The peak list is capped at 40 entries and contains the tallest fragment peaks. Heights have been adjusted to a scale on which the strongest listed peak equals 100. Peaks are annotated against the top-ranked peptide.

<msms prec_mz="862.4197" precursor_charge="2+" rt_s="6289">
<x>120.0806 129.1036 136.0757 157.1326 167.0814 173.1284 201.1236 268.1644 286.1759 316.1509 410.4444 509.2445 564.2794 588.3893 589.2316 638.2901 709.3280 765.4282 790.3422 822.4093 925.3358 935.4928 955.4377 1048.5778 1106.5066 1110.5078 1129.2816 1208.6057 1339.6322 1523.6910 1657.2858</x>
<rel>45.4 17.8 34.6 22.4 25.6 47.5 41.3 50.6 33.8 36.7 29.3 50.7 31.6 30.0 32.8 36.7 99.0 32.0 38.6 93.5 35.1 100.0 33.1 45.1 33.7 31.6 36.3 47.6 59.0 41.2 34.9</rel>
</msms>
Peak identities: 136.08 [Y immonium] | 173.13 [a2] | 201.12 [b2] | 316.15 [b3] | 509.24 [y4] | 638.29 [y5] | 709.33 [y6] | 822.41 [y7] | 935.49 [y8] | 1048.58 [y9] | 1208.61 [y10] | 1523.69 [y13]
Top hit: TVDEAC(cam)LLLAEYNGR (0.99)
PTMs: carbamidomethylation on C6; Mass error: +0.1 ppm; Bond coverage: 9 of 14; Organism: Mus musculus; Measured neutral mass: 1722.825 Da; Residues the ladder does not order: T1-V2, E4-A5, Y12-R15

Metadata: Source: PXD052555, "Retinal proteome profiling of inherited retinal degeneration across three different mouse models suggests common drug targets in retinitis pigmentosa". Sampled organism(s): Mus musculus. The sample: material: retina; genotype: Pde6b rd10 homozygous; health: retinitis pigmentosa model; time: postnatal day 38; setting: dark rearing to postnatal day 28, then cyclic light rearing for 9 days; sex: female. Enzyme: trypsin. MS instrument: Q Exactive | fragmentation: HCD.